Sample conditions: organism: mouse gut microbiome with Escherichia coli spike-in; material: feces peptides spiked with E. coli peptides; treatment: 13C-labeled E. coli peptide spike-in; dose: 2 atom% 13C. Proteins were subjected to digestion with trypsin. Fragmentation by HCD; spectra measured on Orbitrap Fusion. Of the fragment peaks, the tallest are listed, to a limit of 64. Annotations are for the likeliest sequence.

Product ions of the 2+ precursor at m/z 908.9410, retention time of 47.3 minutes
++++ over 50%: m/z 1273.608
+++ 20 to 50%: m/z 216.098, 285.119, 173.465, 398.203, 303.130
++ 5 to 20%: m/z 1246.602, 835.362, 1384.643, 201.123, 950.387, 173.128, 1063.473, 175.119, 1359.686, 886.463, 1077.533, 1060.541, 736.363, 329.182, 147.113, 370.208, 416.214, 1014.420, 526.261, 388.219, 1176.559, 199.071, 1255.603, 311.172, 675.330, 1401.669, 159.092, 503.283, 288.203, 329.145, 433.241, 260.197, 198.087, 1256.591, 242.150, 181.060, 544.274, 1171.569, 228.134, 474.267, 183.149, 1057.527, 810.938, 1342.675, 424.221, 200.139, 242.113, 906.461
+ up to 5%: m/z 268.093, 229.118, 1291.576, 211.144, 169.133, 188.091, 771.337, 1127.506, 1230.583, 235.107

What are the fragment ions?
- y(1), 147.113
- y(2), 260.197
- y(4), 503.283
- y(6), 675.330
- y(7), 835.362
- y(8), 950.387
- y(9), 1063.473
- y(10), 1176.559
- y(11), 1273.608
- y(12), 1401.669
- b(2), 216.098
- b(3), 303.130
- b(4), 416.214
- b(5), 544.274
- y(11)-18, 1255.603
- y(11)-17, 1256.591
- y(12)-17, 1384.643
- b(2)-18, 198.087
- b(2)-17, 199.071
- b(3)-18, 285.119
- b(4)-18, 398.203
- b(5)-18, 526.261
- a(4), 388.219
- internal-SL-28, 173.128
- internal-PL-28, 183.149
- internal-SL, 201.123
- internal-PL, 211.144
- internal-LD, 229.118
- internal-LQ, 242.150
- internal-QSL-18, 311.172
- internal-QSL, 329.182

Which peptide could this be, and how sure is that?
SQSLQPLLDC[+57.0215]GDNEIK, probability 99%

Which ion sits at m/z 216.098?
m/z 216.098 = b(2); the first 2 residues (SQ), charge 1+.

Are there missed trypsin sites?
None were missed.